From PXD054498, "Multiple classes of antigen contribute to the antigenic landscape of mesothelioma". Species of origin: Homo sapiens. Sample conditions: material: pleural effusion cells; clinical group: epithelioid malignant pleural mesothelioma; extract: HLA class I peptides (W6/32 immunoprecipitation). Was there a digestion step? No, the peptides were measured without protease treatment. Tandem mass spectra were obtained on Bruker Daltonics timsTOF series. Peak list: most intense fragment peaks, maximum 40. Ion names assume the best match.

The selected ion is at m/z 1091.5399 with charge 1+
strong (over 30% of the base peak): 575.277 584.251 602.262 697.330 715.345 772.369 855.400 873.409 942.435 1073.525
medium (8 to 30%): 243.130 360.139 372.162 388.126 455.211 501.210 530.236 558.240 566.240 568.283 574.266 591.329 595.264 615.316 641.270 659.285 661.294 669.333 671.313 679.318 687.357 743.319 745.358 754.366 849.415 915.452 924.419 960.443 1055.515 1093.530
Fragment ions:
  243.13 b2
  360.14 EET internal
  388.13 EEE internal
  501.21 b4
  574.27 a5
  584.25 b5-18
  591.33 y6
  602.26 b5
  687.36 a6
  697.33 b6-18
  715.35 b6
  754.37 b7-18
  772.37 b7
  849.42 y8
  855.40 b8-18
  873.41 b8
  942.44 b9-18
  960.44 b9
  1073.53 parent-18
Peptide candidates:
#1 LEEETLGTSL, 0.99
PTMs: none
Elemental formula: C46H78N10O20
Explained intensity: 67%
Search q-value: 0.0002
Species: Homo sapiens
Neutral mass: 1090.533 Da
Stretches of unproven order: L1-E2